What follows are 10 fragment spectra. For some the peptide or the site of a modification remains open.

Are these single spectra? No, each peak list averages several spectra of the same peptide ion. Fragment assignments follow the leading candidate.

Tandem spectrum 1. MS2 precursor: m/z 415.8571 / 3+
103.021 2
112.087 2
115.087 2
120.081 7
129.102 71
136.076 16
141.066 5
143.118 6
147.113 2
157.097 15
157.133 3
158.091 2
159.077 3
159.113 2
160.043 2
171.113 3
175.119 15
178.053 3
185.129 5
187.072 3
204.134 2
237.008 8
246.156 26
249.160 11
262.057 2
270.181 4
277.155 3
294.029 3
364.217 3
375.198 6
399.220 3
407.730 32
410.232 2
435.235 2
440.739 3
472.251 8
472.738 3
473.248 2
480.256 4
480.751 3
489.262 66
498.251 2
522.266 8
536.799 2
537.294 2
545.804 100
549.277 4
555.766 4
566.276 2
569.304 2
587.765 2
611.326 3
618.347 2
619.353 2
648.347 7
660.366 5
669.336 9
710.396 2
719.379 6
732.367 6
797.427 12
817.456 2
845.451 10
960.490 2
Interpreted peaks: 112.087 imm(R-NH3), 120.081 imm(F), 158.091 y1-NH3, 159.077 a2, 175.119 y1, 187.072 b2, 375.198 y3, 399.220 y6 2+, 440.739 y7-CH4SO 2+, 472.738 y7 2+, 473.248 y7 2+ M+1, 522.266 y4, 555.766 y9-CH4SO 2+, 587.765 y9 2+, 669.336 y5, 797.427 y6
Top hit: ADDM[Oxidation]KFFAER
P(correct): 0.90
Taxon: Escherichia coli
Order taken from the database: A8-E9

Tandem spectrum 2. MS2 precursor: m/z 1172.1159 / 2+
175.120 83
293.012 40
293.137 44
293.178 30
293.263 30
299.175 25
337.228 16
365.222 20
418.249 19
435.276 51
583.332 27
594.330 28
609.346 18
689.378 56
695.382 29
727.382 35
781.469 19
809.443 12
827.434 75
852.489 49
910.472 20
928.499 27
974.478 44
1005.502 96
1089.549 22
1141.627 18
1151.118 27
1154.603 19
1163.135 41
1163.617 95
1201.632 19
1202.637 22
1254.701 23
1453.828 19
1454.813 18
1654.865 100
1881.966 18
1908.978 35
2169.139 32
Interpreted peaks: 175.120 y1, 299.175 b3, 418.249 y3-NH3, 435.276 y3, 689.378 b6, 727.382 y5, 1089.549 y8, 1141.627 b11, 1163.135 precursor-H2O 2+, 1163.617 precursor-NH3 2+, 1202.637 y9, 1254.701 b12, 1654.865 y14, 1908.978 b17, 2169.139 b19
Top hit: AINFSRPAGQVIAQYYEFLR
P(correct): 0.90
Order taken from the database: A1-N3, F4-R6, P7-V11, A13-Y15, Y16-E17, F18-L19

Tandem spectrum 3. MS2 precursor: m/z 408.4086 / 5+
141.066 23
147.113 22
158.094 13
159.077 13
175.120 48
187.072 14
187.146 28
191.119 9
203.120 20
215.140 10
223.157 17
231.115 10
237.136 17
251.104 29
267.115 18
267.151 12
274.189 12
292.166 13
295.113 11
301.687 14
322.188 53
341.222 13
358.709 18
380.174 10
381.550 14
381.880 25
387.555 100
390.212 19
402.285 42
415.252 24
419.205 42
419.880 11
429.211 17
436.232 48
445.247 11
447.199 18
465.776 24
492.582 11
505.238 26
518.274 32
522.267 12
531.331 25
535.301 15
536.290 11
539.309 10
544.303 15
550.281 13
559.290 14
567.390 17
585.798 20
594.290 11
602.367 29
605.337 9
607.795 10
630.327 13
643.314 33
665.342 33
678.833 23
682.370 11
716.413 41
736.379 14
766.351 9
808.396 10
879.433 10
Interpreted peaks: 158.094 y1-NH3, 159.077 a2, 175.120 y1, 187.072 b2, 322.188 y2, 419.205 y3-NH3, 429.211 b11 3+, 436.232 y3, 518.274 y4-NH3, 535.301 y4, 594.290 y10-NH3 2+, 643.314 b11 2+, 665.342 y5-NH3, 678.833 b12 2+, 682.370 y5, 736.379 y6-NH3
Top hit: ADYKIDKEGQHAFVNFR
P(correct): 0.90
Taxon: Escherichia coli
Order taken from the database: A1-D2, Y3-H11

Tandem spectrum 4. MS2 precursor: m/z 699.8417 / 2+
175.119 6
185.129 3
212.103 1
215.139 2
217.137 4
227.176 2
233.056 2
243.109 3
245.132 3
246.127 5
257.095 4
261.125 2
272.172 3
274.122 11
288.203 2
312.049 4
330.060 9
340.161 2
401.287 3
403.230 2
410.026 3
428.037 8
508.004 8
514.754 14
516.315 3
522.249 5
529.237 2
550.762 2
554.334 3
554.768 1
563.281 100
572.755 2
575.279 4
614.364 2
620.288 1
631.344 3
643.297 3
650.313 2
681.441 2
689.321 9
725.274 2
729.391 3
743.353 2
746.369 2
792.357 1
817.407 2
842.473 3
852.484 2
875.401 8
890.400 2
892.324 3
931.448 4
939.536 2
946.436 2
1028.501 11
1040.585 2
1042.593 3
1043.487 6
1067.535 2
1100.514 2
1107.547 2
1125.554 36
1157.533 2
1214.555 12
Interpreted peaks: 175.119 y1, 185.129 b2, 403.230 y3, 522.249 y9 2+, 550.762 y10 2+, 575.279 y5, 689.321 y6, 875.401 y7, 946.436 y8, 1043.487 y9, 1100.514 y10, 1157.533 y11, 1214.555 y12
Top hit: AIGGGPAWNGDLDR
P(correct): 0.99
Taxon: Escherichia coli
Order taken from the database: A1-I2, G10-D11, L12-D13

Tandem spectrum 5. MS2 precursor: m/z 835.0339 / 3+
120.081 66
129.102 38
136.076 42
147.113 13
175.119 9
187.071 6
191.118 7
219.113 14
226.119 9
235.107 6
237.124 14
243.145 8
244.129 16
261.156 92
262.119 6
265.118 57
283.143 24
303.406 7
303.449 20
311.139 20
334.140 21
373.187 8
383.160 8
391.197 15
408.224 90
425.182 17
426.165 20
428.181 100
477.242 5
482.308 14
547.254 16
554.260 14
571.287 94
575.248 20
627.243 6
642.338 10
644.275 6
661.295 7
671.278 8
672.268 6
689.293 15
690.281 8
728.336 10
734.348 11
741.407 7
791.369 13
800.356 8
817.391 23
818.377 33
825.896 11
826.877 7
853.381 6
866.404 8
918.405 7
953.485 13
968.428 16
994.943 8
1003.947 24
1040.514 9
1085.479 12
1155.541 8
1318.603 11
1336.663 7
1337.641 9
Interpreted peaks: 120.081 imm(F), 136.076 imm(Y), 175.119 y1, 187.071 b2, 334.140 b3, 426.165 internal-DFY, 477.242 y8 2+, 482.308 y4, 642.338 y5, 728.336 y12 2+, 741.407 y6, 853.381 y14 2+, 953.485 y8, 968.428 y16 2+, 994.943 y17-H2O 2+, 1003.947 y17 2+, 1040.514 y9, 1085.479 y18 2+, 1155.541 y10, 1318.603 y11
Top hit: ADFYATESYHYDSPDVC[Carbamidomethyl]PPLR
P(correct): 0.99
Order taken from the database: A1-D2, T6-E7, S8-Y9, P14-D15, P18-L20

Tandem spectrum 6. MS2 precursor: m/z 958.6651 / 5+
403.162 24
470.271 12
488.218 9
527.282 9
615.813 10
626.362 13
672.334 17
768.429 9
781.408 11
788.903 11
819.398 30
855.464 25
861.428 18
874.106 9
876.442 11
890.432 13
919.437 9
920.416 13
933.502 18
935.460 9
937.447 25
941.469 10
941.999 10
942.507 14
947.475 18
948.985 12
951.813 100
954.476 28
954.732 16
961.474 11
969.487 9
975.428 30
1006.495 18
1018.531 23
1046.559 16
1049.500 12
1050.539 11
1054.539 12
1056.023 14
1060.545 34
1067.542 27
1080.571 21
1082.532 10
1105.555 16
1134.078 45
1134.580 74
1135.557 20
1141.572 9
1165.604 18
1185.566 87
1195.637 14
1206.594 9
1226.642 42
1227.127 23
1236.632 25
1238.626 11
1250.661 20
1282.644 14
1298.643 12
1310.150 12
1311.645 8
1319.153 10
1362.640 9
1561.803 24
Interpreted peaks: 470.271 y4, 626.362 y6, 768.429 y8, 781.408 y15 2+, 855.464 y9, 861.428 y16 2+, 1018.531 y10, 1105.555 y20 2+, 1165.604 y11, 1236.632 y12, 1561.803 y15
Top hit: AFLC[Carbamidomethyl]GGEFHASNAIFKPIDFQQTLNNFC[Carbamidomethyl]PDIAFYSAAGVHVSK
P(correct): 0.90
Taxon: Escherichia coli
Order taken from the database: A1-T23, L24-F27, P29-I31, G38-V39, H40-K43

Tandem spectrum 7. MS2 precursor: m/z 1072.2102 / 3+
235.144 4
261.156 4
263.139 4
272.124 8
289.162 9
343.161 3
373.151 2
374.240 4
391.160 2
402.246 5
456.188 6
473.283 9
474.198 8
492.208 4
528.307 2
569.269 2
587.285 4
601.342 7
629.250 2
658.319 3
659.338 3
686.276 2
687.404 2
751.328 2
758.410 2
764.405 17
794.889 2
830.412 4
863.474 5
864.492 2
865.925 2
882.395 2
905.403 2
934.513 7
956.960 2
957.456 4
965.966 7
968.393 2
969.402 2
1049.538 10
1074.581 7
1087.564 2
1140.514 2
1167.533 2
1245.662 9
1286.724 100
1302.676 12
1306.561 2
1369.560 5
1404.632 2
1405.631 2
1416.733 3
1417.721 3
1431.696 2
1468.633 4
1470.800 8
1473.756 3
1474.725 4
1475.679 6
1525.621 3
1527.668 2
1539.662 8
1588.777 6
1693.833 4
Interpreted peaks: 289.162 y2, 402.246 y3, 473.283 y4, 601.342 y5, 764.405 y6, 794.889 y15 2+, 830.412 y16 2+, 863.474 y7, 864.492 y7 M+1, 934.513 y8, 1049.538 y9, 1245.662 y11, 1302.676 y12, 1417.721 y13, 1474.725 y14, 1588.777 y15
Top hit: AAVKLAC[Carbamidomethyl]GEEVKAEVANGN[Deamidated]GPVDAVYQAINR
P(correct): 0.60
Lower-ranked matches: AAVKLAC[Carbamidomethyl]GEEVKAEVAN[Deamidated]GNGPVDAVYQAINR, 0.30
Too few site-determining ions to place the modification firmly.

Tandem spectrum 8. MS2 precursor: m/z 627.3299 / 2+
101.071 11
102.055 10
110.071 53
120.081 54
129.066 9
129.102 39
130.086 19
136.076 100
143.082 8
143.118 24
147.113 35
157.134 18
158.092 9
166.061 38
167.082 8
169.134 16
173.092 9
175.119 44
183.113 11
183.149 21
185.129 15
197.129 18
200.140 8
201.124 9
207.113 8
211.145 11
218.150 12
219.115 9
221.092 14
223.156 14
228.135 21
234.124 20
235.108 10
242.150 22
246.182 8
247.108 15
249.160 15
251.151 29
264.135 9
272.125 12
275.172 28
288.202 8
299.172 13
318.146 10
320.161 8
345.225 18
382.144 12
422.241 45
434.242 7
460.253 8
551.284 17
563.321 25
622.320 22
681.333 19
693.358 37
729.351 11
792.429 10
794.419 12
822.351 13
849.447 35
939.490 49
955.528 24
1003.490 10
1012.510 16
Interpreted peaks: 101.071 a2, 102.055 imm(E), 120.081 imm(F), 129.066 b2, 129.102 y1-H2O, 130.086 y1-NH3, 136.076 imm(Y), 147.113 y1, 200.140 y2-H2O, 201.124 y2-NH3, 218.150 y2, 228.135 internal-GVA, 242.150 b3, 272.125 internal-AAE, 275.172 y3, 299.172 internal-GVAA, 320.161 internal-YGV, 422.241 y4, 551.284 y5, 622.320 y6, 693.358 y7, 792.429 y8, 849.447 y9, 1012.510 y10
Top hit: AGIYGVAAEFGAK
P(correct): 0.99
Taxon: Escherichia coli
Order taken from the database: A1-G2

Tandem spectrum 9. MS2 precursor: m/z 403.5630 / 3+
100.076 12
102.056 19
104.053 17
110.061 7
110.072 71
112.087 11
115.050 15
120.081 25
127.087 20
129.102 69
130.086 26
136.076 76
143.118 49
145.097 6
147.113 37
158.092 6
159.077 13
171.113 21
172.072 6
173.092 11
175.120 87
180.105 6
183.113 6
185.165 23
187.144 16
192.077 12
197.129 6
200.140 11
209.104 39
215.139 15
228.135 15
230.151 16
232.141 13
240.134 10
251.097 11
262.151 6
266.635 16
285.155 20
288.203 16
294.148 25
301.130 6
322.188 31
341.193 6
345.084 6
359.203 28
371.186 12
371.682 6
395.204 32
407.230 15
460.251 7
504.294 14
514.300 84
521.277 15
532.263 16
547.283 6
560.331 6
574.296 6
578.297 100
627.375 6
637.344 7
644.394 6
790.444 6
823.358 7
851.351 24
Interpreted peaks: 110.072 imm(H), 112.087 imm(R-NH3), 158.092 y1-NH3, 175.120 y1, 180.105 y3 2+, 209.104 b2, 262.151 y2, 322.188 b3, 341.193 y3-H2O, 359.203 y3, 460.251 y4, 504.294 b5-H2O, 574.296 y5
Top hit: AHIVTLNTPSR
P(correct): 0.99
Taxon: Escherichia coli
Order taken from the database: A1-H2, V4-L6

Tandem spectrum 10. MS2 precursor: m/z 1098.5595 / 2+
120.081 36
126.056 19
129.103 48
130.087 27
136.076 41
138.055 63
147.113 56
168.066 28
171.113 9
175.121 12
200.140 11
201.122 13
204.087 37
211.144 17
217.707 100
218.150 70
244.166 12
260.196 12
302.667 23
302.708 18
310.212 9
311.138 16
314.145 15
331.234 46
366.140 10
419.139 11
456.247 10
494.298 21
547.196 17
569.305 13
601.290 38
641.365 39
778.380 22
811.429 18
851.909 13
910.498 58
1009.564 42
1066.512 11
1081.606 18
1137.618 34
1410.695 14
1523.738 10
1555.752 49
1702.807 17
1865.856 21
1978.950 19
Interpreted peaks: 120.081 imm(F), 129.103 y1-H2O, 130.087 y1-NH3, 136.076 imm(Y), 147.113 y1, 200.140 y2-H2O, 201.122 y2-NH3, 211.144 internal-PI, 218.150 y2, 310.212 internal-PIV, 311.138 internal-FY, 314.145 b3, 331.234 y3, 419.139 internal-SSED, 494.298 y4, 569.305 b10 2+, 601.290 b5, 641.365 y5, 778.380 b14 2+, 811.429 b7, 851.909 b15 2+, 910.498 b8, 1009.564 b9, 1137.618 b10, 1555.752 b14, 1702.807 b15, 1865.856 b16, 1978.950 b17
Top hit: ANQMRPIVVQSSEDFYLAK
P(correct): 0.99
Order taken from the database: A1-Q3, M4-R5, P6-I7, S11-D14

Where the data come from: The sample analysed here came from Escherichia coli. Which fragmentation method? HCD.